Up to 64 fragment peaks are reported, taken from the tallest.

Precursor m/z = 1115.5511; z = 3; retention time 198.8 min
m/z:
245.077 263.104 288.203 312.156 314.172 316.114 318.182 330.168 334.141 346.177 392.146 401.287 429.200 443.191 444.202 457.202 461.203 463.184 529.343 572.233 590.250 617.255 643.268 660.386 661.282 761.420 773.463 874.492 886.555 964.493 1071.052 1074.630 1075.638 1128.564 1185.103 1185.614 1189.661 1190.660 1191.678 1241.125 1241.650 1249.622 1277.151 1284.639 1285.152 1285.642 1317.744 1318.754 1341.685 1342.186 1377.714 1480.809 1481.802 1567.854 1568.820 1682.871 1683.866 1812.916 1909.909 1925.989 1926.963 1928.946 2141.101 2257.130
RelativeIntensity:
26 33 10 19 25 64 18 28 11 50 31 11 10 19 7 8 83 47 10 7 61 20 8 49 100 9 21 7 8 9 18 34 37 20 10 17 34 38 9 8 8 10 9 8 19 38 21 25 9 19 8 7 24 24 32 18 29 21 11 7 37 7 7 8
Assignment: TTFDEAMADLHTLSEDSYKDSTLIMQLLR
Est. probability: 90%
Runners-up: -
Modifications: none | Calculated monoisotopic mass: 3343.5952 Da | Matched intensity: 26% | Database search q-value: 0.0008 | Protein's organism: Felis catus | Observed mass: 3343.631 Da
Peak identities: 288.203 y2 | 401.287 y3 | 529.343 y4 | 660.386 y5 | 773.463 y6 | 886.555 y7 | 1074.630 y9 | 1189.661 y10 | 1317.744 y11 | 1480.809 y12 | 1567.854 y13 | 1682.871 y14 | 1075.638 y9 M+1 | 1190.660 y10 M+1 | 1318.754 y11 M+1 | 1683.866 y14 M+1

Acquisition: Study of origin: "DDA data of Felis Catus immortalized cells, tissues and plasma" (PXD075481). The sample derives from Felis catus. The sample: material: brain tissue; health: healthy. enzyme=trypsin. Fragmentation: HCD; instrument: Q Exactive HF.